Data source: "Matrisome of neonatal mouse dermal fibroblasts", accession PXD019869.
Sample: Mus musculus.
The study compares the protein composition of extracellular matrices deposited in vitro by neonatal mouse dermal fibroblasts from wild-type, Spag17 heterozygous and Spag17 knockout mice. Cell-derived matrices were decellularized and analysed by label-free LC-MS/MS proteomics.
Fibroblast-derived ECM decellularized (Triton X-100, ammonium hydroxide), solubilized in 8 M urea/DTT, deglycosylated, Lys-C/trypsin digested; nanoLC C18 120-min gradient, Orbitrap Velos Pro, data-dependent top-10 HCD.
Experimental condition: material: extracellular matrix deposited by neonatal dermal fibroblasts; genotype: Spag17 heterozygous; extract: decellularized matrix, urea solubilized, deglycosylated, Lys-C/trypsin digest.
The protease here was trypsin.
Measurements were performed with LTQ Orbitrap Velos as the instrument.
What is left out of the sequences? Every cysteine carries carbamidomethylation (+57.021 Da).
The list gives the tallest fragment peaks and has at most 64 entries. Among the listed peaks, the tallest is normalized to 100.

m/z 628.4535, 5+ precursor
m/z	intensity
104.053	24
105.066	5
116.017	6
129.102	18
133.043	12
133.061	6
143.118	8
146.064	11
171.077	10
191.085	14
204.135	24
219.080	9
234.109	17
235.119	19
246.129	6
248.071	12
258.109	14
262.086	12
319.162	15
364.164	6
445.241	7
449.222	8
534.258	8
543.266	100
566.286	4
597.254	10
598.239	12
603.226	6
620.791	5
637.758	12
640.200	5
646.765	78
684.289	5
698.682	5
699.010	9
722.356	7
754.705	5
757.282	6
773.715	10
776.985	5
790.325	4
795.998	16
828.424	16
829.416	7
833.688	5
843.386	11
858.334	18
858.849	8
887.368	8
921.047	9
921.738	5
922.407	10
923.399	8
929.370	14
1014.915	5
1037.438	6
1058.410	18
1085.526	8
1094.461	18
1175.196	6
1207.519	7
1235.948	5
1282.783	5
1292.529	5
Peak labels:
204.14,y2 +GK
319.16,y3 +D
597.25,y5 +YD
757.28,y6 +C
858.33,y7 +T
929.37,y8 +A
1058.41,y9 +E
598.24,y10^2 +H
1292.53,y11 +P
646.77,y11^2
1014.92,y17^2
776.99,y20^3 +N[+0.9840]GK
796.00,y21^3 +G
833.69,y22^3 +L
219.08,b2 +MS
640.20,b5 +CTC
129.10,y1-H2O
637.76,y11-H2O^2
191.09,a2
364.16,int. PHE
104.05,imm. M
133.04,imm. C(cam)
Candidates: {"MSCTCLGN[+0.9840]GKGEFKCDPHEATCYDDGK": "80%", "MSCTCLGNGKGEFKCDPHEATCYDDGK picked at isotope +1": "10%"}
Protein: Fibronectin (Fn1, P11276)
Species: Mus musculus